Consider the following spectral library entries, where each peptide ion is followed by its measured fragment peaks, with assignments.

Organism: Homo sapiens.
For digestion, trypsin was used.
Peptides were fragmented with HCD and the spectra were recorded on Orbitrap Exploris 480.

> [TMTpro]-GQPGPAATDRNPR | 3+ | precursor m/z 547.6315
112.051[17]
112.087[19] immonium R-NH3
115.087[11]
116.071[8]
136.062[66]
141.102[9]
152.057[54]
155.081[8]
158.092[17] y1-NH3
175.119[67] y1
230.170[45]
246.156[14]
271.662[36] y4++
272.172[30] y2
305.215[28] whole tag
312.050[10]
362.236[20] b1
369.188[11] y3-NH3
379.263[9]
386.215[17] y3
388.288[13]
418.299[11]
419.258[36]
420.242[12]
434.256[11]
451.320[15]
462.300[13] a2
490.295[80] b2
499.262[9] y9++
515.287[34]
520.305[100]
525.289[16] y4-NH3
542.316[31] y4
567.787[9] y11-NH3++
576.300[39] y11++
610.284[10]
610.332[12]
640.318[12]
644.370[33] b4
706.364[12]
733.869[11]
734.371[16]
734.873[25]
741.364[20] y6-NH3
742.380[35]
742.884[59]
743.385[83]
787.366[10]
812.401[21] y7-NH3
874.448[16]
883.438[14] y8-NH3
936.497[10]
937.499[12]
938.500[14]
980.491[20] y9-NH3
995.497[9]
1037.517[18] y10-NH3
1091.558[11]
1109.571[9]
1133.584[9] y11-H2O
1134.567[45] y11-NH3
1151.594[14] y11
1329.660[13]
1331.666[9]
ID confidence: 99%

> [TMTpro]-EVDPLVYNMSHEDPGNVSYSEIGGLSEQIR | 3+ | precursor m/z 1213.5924
110.071[51] immonium H
112.050[5]
136.062[7]
136.076[17] immonium Y
138.055[9]
152.057[10]
175.119[18] y1
204.087[5]
211.144[6] int(PL)
225.098[9] int(SH)
230.170[10]
267.109[5] int(HE)
269.125[6] int(PGN)
278.113[6] int(YN)
305.214[5] whole tag
310.212[4] int(PLV)
326.171[4] int(DPL)
354.141[5] int(SHE)
364.125[5] int(HED-H2O)
373.206[18]
382.136[13] int(HED)
406.262[4] a1
416.262[11] y3
429.748[10]
434.257[22] b1
469.168[11] int(SHED)
479.283[12]
533.325[11] b2
600.206[4]
632.336[9] y5
647.349[4]
648.352[100] b3
714.251[4]
745.405[10] b4
786.897[4]
802.441[6] y7
830.495[8] a5
858.489[43] b5
859.472[18]
859.923[5] b12++
877.315[7]
917.435[10] b13++
917.938[13] b13++ isotope
929.562[5] a6
957.558[34] b6
972.548[13] y9
1051.996[5]
1101.598[5] y10
1120.620[7] b7
1186.521[9]
1188.621[14] y11
1234.664[8] b8
1351.684[8] y12
1365.708[4] b9
1366.707[4] b9 isotope
1438.718[18] y13
1452.736[5] b10
1537.785[5] y14
1538.789[6] y14 isotope
1709.842[4]
1788.890[5] y17-NH3
1805.904[32] y17
1806.906[42] y17 isotope
1920.929[4] y18
ID confidence: 99%

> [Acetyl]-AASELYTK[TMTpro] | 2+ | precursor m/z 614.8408
110.071[79]
112.051[5]
112.087[7]
114.055[16] b1
120.069[5]
120.081[34]
136.062[8]
136.076[54] immonium Y
141.066[22] int(AS-H2O)
150.099[6]
152.057[11]
155.162[11]
157.169[10]
158.092[5]
159.076[9] int(AS)
159.092[11]
173.150[8]
175.119[28]
185.092[56] b2
189.087[7] int(SE-CO)
199.071[39] int(SE-H2O)
217.082[24] int(SE)
230.113[5]
230.170[66]
240.098[6]
244.129[10] a3
254.114[100] b3-H2O
258.108[8]
270.108[22] int(ASE-H2O)
272.124[28] b3
288.119[6] int(ASE)
288.203[6]
305.215[55] whole tag
323.224[6]
349.237[6]
363.235[6]
383.156[69] b4-H2O
388.288[21]
390.304[25]
401.167[19] b4
404.283[6]
418.299[54]
434.257[5]
451.320[87] y1
508.341[7]
531.382[26]
548.346[5]
552.368[77] y2
562.353[5]
588.405[25]
611.350[5]
696.420[5]
697.423[10] y3-H2O
715.431[47] y3
725.391[8]
743.382[5]
810.508[6] y4-H2O
828.515[13] y4
906.445[7]
1009.547[6]
1070.679[5]
1071.670[9]
1072.691[15]
1073.673[9]
ID confidence: 99%

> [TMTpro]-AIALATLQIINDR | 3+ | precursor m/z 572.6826
110.071[36]
112.087[8] immonium R-NH3
113.071[5]
115.087[5]
120.081[18]
136.076[13]
157.133[11] int(IA-CO)
158.092[12] y1-NH3
159.091[7]
169.134[8]
171.113[6]
175.119[100] y1
185.128[11] int(IA)
187.144[12]
197.128[9]
214.155[7] int(LQ-CO)
229.118[7]
230.170[14]
242.150[14] int(LQ)
268.165[5]
269.124[14]
270.181[11]
280.689[6]
287.135[24]
305.214[12] whole tag
323.225[6]
337.232[5]
351.229[11]
360.235[16]
370.705[5] y6-H2O++
376.251[27] b1
386.203[7]
387.162[8] y3-NH3
388.287[5]
395.753[10]
399.223[9]
404.188[9] y3
418.298[15]
443.224[6]
451.319[14]
456.813[6]
489.335[39] b2
517.272[29] y4
539.282[5]
555.325[7]
556.308[31]
560.372[95] b3
565.366[6]
588.367[14]
606.378[40]
630.356[28] y5
673.456[39] b4
701.450[6]
719.462[30]
740.405[6] y6-H2O
741.389[11] y6-NH3
744.494[20] b5
758.415[33] y6
790.499[60]
827.529[17] b6-H2O
845.541[9] b6
871.500[9] y7
903.583[6]
972.545[8] y8
ID confidence: 99%

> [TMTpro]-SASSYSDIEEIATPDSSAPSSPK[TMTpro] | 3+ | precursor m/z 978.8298
110.071[7]
112.050[13]
136.062[18]
136.076[26] immonium Y
138.055[12]
152.057[35]
167.081[5] int(PS-H2O)
168.065[5]
173.092[6] int(AT)
175.119[8]
185.092[7] int(PS)
201.123[6]
204.086[5]
213.087[17] int(PD)
230.170[17]
241.082[7] int(EE-H2O)
243.134[12] int(IE)
259.092[21] int(EE)
274.690[5] y2++
282.108[5] int(PDS-H2O)
300.119[13] int(PDS)
305.214[12] whole tag
312.049[8]
369.140[7]
372.176[5] int(IEE)
387.151[4] int(PDSS)
388.288[7]
391.704[12]
392.246[10] b1
400.709[10]
410.249[7] y5++
418.298[5]
430.193[5]
435.219[8]
440.177[8]
444.225[6]
451.320[18] y1
463.283[10] b2
483.728[5]
492.733[14]
501.739[8]
541.225[5]
548.373[77] y2
550.316[16] b3
558.281[18]
619.337[14] b4-H2O
622.802[10]
635.405[24] y3
637.348[29] b4
722.437[10] y4
800.411[20] b5
819.489[81] y5
824.447[5]
853.473[5]
887.442[13] b6
890.526[11] y6
1002.470[100] b7
1064.587[6] y8
1115.555[24] b8
1244.596[14] b9
1276.672[17] y10
1373.640[30] b10
1486.723[4] b11
1487.732[5] b11 isotope
ID confidence: 99%